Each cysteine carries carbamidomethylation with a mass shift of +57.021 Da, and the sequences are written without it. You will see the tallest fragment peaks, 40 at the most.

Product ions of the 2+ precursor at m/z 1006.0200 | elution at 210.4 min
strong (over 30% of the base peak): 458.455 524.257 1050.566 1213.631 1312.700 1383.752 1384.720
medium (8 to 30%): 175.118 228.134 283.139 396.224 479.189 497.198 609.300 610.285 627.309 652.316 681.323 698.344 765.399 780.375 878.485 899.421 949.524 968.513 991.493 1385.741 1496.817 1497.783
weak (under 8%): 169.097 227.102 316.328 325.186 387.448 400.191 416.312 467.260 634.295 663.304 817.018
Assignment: SGSPANLAVYTALLQPHDR at M+1
Assignment confidence: 90%
Runners-up: none
PTMs: none
Molecular formula: C88H140N26O28
Matched intensity: 64%
From protein: Serine hydroxymethyltransferase, mitochondrial (SHMT2, P34897)
Protein positions: 142-160
Residues the ladder does not order: S1-N6, P16-D18
Marked peaks: 175.118 [y1]; 524.257 [y4]; 652.316 [y5]; 765.399 [y6]; 878.485 [y7]; 949.524 [y8]; 1050.566 [y9]; 1213.631 [y10]; 1312.700 [y11]; 1496.817 [y13]; 627.309 [b7]; 698.344 [b8]; 497.198 [b6-NH3]; 609.300 [b7-H2O]; 610.285 [b7-NH3]; 681.323 [b8-NH3]; 169.097 [PA internal]; 228.134 [NL internal]; 283.139 [PAN internal]; 396.224 [PANL internal]; 467.260 [PANLA internal]

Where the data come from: The material is from Homo sapiens. Recorded for this sample: strain: U2OS; material: whole cell lysate; method: SILAC (light vs heavy arginine), Q Exactive Top10 DDA. Fragment ions were generated by HCD.